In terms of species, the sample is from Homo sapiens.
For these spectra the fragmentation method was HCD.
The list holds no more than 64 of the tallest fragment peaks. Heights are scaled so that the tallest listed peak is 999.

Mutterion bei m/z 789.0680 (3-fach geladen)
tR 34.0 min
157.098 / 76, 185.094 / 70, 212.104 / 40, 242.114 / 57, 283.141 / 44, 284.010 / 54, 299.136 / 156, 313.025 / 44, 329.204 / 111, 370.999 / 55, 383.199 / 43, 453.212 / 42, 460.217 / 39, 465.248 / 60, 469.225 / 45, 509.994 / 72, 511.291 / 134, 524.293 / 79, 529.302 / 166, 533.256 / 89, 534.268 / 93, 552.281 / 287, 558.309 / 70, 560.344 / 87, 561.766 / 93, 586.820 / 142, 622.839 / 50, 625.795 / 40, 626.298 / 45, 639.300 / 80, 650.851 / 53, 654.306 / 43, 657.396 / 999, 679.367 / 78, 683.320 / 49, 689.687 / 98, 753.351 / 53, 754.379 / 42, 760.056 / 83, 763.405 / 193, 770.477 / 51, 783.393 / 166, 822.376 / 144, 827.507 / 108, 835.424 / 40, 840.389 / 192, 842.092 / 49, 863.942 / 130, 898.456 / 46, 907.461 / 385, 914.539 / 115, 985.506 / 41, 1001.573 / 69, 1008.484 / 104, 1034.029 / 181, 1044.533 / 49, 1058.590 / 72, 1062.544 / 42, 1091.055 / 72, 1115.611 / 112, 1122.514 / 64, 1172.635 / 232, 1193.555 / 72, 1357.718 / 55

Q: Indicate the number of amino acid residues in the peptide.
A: 29 residues.

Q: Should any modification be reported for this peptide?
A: No, none.

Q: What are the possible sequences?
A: SPGGPGVSGGSPAGGAGGGSSGLPPSTKK
P(correct): 0.95
Runners-up: -

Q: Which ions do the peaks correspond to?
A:
m/z 657.40: y6
m/z 907.46: y22++
m/z 552.28: b7
m/z 1172.64: y13
m/z 763.41: y18++
m/z 840.39: b11
m/z 1034.03: y25++
m/z 783.39: prec-NH3+++
m/z 299.14: b4
m/z 822.38: b11-H2O
m/z 586.82: y13++
m/z 511.29: PPSTK internal
m/z 863.94: y21++
m/z 914.54: y9
m/z 1115.61: y12
m/z 329.20: y6++
m/z 827.51: y8
m/z 1008.48: b13
m/z 534.27: b7-H2O
m/z 560.34: y5
m/z 760.06: y28+++
m/z 679.37: y16++
m/z 157.10: a2
m/z 1193.56: b16
m/z 1091.06: y27++
m/z 1058.59: y11
m/z 185.09: b2
m/z 558.31: y12++
m/z 1001.57: y10
m/z 1122.51: b15
m/z 465.25: PGGPGV internal
m/z 242.11: b3
m/z 1357.72: y16
m/z 650.85: y15++
m/z 753.35: b10
m/z 770.48: y7
m/z 898.46: y22-H2O++
m/z 283.14: PAGG internal
m/z 453.21: b6
m/z 1062.54: y26++
m/z 985.51: y24++
m/z 835.42: y20++
m/z 212.10: PGG internal